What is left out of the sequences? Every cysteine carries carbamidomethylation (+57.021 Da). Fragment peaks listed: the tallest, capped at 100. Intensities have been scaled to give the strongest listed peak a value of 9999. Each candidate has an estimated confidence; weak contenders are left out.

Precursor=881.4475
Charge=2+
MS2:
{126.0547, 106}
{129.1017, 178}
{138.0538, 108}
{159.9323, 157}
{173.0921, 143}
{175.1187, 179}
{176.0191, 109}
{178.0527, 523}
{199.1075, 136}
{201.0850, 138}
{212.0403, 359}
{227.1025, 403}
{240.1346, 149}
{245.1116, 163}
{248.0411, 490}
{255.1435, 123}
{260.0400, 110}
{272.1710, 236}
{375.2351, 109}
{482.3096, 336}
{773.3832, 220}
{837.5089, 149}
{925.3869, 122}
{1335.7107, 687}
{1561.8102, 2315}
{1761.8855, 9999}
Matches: {"AEPEGGPASEGAARPLPR": 0.90}
Modifications: none; Source protein: Macrophage colony-stimulating factor 1 (CSF1, P09603); Location: 453-470; Measured neutral mass: 1760.880 Da; Termini: one end was not made by the enzyme; Residues whose order the peaks leave open: A1-E2, P3-E4, G5-E10, G11-R14, P15-L16
Peak identities: 173.0921 -> a2; 175.1187 -> y1; 201.0850 -> b2; 255.1435 -> y2-NH3; 272.1710 -> y2; 482.3096 -> y4; 837.5089 -> y8; 925.3869 -> b10; 1335.7107 -> y14; 1561.8102 -> y16; 1761.8855 -> parent

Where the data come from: Species of origin: Homo sapiens. Sample details: material: cerebrospinal fluid. The peptides come from proteins digested with trypsin. The instrument in this experiment was Q Exactive. The peak lists were processed by MaxQuant, which moves fragments of known charge to their 1+ m/z.